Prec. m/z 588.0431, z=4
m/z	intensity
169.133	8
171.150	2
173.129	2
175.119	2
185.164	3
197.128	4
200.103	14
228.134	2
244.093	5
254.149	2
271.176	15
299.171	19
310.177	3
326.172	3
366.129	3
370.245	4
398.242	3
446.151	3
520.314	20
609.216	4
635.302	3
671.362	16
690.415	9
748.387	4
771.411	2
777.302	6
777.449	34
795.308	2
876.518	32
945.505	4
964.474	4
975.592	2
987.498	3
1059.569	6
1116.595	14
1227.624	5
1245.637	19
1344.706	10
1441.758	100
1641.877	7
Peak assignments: y1 (175.119), y5 (671.362), y8 (1059.569), y9 (1116.595), y10 (1245.637), y11 (1344.706), y12 (1441.758), y14 (1641.877), b2 (244.093), b4 (446.151), b5 (609.216), b7 (795.308), y10-H2O (1227.624), b7-H2O (777.302), internal PV-CO (169.133), internal PV (197.128), internal PVE (326.172), internal SDY (366.129)
Rank 1: DQSDYVSIPVEGPYKPVHYR
Est. probability: 0.99
Elemental formula: C107H157N27O33; Mass error: -0.2 ppm; Cleavages seen: 12 of 19; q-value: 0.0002; Source protein: Adenosylhomocysteinase 2 (SAHH2, Q9LK36); Observed mass: 2348.143 Da

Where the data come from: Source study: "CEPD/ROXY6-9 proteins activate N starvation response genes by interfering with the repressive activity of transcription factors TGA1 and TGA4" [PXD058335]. Sample species: Arabidopsis thaliana. Experimental condition: strain: Col-0; material: root; treatment: biotin 150 µM, 1 h; extract: streptavidin pull-down of biotinylated proteins. Proteolysis was carried out with trypsin. Measured on Q Exactive HF. The peak lists were processed by MaxQuant, which moves fragments of known charge to their 1+ m/z.